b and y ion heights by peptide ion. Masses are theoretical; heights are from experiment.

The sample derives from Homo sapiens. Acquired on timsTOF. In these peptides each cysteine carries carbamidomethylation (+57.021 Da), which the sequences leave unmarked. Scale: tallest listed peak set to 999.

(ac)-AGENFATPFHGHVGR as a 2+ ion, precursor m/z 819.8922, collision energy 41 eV
232.140	717	y2
468.268	261	y4
525.289	999	y5
561.230	597	b5
632.267	977	b6
662.348	793	y6
733.315	576	b7
906.469	554	y8
1007.517	228	y9
1078.554	727	y10

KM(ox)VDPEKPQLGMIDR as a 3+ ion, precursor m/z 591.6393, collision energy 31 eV
276.138	737	b2
375.206	617	b3
416.721	609	y7(2+)
465.247	723	y8(2+)
471.242	425	b8(2+)
490.233	460	b4
529.295	999	y9(2+)
534.270	921	y4
535.271	623	b9(2+)
591.292	652	y5
591.813	545	b10(2+)
642.342	800	y11(2+)
685.844	765	b12(2+)
699.856	822	y12(2+)
704.376	659	y6
716.328	503	b6
749.390	765	y13(2+)
799.899	489	b14(2+)
822.908	383	y14(2+)
832.435	376	y7
844.423	418	b7
929.487	354	y8
1057.582	680	y9

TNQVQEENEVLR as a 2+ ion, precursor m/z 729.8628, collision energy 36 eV
216.098	575	b2
344.156	942	b3
387.271	641	y3
443.225	942	b4
516.314	990	y4
571.283	782	b5
630.357	245	y5
700.326	462	b6
759.400	424	y6
829.369	754	b7
888.442	622	y7
1016.501	999	y8
1115.569	443	y9
1243.628	217	y10

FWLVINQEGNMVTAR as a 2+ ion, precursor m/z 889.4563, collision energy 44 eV
334.155	918	b2
347.204	345	y3
446.272	500	y4
447.239	698	b3
546.307	617	b4
577.313	345	y5
659.392	419	b5
748.377	999	y7
877.420	573	y8
1005.478	433	y9
1119.521	375	y10
1232.605	73	y11
1331.674	301	y12

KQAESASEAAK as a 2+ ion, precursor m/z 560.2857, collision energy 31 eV
289.187	638	y3
505.262	546	y5
544.273	169	b5
576.299	661	y6
663.331	607	y7
702.342	423	b7
792.373	138	y8
831.384	330	b8
863.411	999	y9
902.421	822	b9
973.458	292	b10
991.469	522	y10